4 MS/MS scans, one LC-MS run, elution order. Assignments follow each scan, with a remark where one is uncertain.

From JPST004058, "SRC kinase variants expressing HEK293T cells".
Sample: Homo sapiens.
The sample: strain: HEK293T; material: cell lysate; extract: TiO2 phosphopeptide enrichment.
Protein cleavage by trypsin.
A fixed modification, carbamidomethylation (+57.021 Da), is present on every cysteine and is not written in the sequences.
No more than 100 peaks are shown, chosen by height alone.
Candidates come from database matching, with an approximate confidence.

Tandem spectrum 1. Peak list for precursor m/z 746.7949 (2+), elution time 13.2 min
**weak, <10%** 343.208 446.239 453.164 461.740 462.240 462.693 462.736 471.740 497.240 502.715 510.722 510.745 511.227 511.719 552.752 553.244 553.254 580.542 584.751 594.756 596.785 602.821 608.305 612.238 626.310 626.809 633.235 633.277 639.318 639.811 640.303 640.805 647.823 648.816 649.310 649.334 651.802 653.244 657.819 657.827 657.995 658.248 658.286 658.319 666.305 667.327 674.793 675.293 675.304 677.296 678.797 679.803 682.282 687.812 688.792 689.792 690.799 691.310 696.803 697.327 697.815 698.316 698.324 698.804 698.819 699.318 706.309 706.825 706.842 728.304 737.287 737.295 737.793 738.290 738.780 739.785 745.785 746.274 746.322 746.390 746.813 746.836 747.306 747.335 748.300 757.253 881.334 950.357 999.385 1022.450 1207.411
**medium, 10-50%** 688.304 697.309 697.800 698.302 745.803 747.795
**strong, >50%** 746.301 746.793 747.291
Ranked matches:
- RES[Phospho]EALDS[Phospho]PNSK | probable, 90%
- RES[Phospho]EALDSPNS[Phospho]K | unlikely, 5%
The fragments leave the site open.
Modified residues: phosphorylation on S3 and phosphorylation on S8; Residues whose order the peaks leave open: R1-E2, S3-D7, S8-K12
Ion assignments, assuming the first: 612.238: y5 | 1207.411: y10 | 881.334: b7 | 511.719: y9-H2O++ | 950.357: b8-H3PO4 | 697.800: precursor-H3PO4++ | 737.793: precursor-H2O++ | 746.793: precursor++ | 698.302: precursor-H3PO4++ isotope | 698.804: precursor-H3PO4++ 2nd isotope | 738.290: precursor-H2O++ isotope | 747.291: precursor++ isotope | 747.795: precursor++ 2nd isotope | 748.300: precursor++ 3rd isotope

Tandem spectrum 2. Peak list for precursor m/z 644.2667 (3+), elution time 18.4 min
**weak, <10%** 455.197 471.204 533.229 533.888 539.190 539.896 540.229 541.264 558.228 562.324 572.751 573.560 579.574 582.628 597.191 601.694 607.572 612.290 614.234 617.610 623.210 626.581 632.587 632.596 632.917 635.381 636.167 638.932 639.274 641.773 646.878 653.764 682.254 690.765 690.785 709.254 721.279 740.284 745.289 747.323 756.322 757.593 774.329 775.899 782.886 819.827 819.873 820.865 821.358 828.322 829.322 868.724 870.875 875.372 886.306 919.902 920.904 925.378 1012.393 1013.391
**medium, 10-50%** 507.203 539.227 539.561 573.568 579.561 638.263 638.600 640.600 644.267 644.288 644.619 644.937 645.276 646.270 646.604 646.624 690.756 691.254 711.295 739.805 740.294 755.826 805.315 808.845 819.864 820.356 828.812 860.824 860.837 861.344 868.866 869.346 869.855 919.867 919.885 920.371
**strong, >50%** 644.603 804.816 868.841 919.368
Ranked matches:
- EWHGPPSQGPSY[Phospho]HDTR | probable, 85%
Modified residues: phosphorylation on Y12; Residues whose order the peaks leave open: E1-W2, S7-Q8, G9-D14, T15-R16
Ion assignments: 1012.393: y8 | 614.234: y10++ | 711.295: y12++ | 739.805: y13++ | 539.227: y14+++ | 828.322: b14++ | 653.764: y11-H2O++ | 638.263: precursor-H2O+++ | 644.267: precursor+++ | 539.561: y14+++ isotope | 539.896: y14+++ 2nd isotope | 540.229: y14+++ 3rd isotope | 638.600: precursor-H2O+++ isotope | 638.932: precursor-H2O+++ 2nd isotope | 1013.391: y8 isotope

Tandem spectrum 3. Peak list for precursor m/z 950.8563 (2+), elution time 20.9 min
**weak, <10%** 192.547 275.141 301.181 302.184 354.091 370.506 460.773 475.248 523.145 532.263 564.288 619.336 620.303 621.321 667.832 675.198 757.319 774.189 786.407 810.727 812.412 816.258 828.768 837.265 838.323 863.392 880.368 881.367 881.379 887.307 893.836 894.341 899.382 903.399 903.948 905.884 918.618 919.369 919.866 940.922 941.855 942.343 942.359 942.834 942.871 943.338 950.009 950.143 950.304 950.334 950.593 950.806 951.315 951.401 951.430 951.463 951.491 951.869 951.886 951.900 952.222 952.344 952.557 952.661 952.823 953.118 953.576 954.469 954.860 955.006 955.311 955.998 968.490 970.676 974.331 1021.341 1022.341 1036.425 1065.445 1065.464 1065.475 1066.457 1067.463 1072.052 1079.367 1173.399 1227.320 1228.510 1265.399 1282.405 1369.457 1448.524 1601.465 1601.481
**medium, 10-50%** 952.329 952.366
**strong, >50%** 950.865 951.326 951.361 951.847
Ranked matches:
- GGGGS[Phospho]GGYYGQGGM[Oxidation]SGGGWR | possible, 45%
- GGGGSGGY[Phospho]YGQGGM[Oxidation]SGGGWR | possible, 40%
The fragments leave the site open.
Ion assignments, assuming the first: 475.248: y4 | 532.263: y5 | 880.368: y9 | 1065.445: y11 | 1228.510: y12 | 893.836: y18++ | 1021.341: b11 | 1282.405: b14 | 1369.457: b15 | 1265.399: b14-NH3 | 941.855: precursor-H2O++ | 942.343: precursor-NH3++ | 881.367: y9 isotope | 881.379: y9 isotope | 894.341: y18++ isotope | 942.359: precursor-H2O++ isotope | 1022.341: b11 isotope | 1066.457: y11 isotope

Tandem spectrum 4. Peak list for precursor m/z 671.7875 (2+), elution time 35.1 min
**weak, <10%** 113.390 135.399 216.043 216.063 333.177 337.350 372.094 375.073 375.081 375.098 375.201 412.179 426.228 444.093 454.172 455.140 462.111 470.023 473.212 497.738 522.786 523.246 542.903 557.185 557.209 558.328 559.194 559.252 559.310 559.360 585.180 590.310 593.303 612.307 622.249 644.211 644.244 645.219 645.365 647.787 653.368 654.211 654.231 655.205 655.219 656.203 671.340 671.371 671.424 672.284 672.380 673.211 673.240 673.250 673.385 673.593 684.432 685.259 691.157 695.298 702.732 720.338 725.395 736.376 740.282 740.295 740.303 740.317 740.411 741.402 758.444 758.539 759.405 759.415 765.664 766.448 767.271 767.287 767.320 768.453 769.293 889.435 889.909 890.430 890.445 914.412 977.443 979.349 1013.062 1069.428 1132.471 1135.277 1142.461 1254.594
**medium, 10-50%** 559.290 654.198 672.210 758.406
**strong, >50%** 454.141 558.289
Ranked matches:
- [Gln->pyro-Glu]-QVY[Phospho]MSLPQGEK | probable, 90%
Modified residues: cyclisation to pyroglutamate on the N-terminus and phosphorylation on Y3; Residues whose order the peaks leave open: Q1-V2, S5-L6, P7-Q8, G9-K11
Ion assignments: 333.177: y3 | 558.289: y5 | 758.406: y7 | 1132.471: y9 | 454.141: b3 | 585.180: b4 | 653.368: y6-H2O | 654.198: b5-H2O | 767.287: b6-H2O | 557.185: a4 | 375.081: int(Y[Phospho]M) | 462.111: int(Y[Phospho]MS) | 216.043: Imm-Y(ph) | 455.140: b3 isotope | 655.205: b5-H2O isotope | 656.203: b5-H2O 2nd isotope | 759.405: y7 isotope